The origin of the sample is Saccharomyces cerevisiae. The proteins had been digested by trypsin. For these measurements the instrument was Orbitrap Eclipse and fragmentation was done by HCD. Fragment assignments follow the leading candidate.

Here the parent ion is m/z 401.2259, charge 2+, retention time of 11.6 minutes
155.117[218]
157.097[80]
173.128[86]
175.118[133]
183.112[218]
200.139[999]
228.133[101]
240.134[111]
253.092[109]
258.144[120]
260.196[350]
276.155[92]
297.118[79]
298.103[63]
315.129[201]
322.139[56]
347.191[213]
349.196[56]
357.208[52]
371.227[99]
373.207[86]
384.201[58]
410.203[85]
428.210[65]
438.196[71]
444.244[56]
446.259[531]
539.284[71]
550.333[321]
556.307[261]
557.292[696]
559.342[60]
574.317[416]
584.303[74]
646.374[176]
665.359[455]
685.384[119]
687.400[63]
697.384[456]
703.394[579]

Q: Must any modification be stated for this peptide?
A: No, nothing to report.

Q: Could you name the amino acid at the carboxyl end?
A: Lysine, symbol K.

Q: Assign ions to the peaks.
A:
* 200.139 = a2
* 228.133 = b2
* 260.196 = y2
* 297.118 = int(QGE-H2O)
* 315.129 = int(QGE)
* 371.227 = y3-H2O
* 428.210 = int(IQGE)
* 446.259 = y4
* 556.307 = y5-H2O
* 557.292 = y5-NH3
* 574.317 = y5
* 687.400 = y6

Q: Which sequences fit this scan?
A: NIQGELK, probability 0.95
Likely interfering peptide: VGSIVAEK (2+), giving b2 157.097, y2 276.155, y3 347.191, y5 559.342, y6 646.374, y7 703.394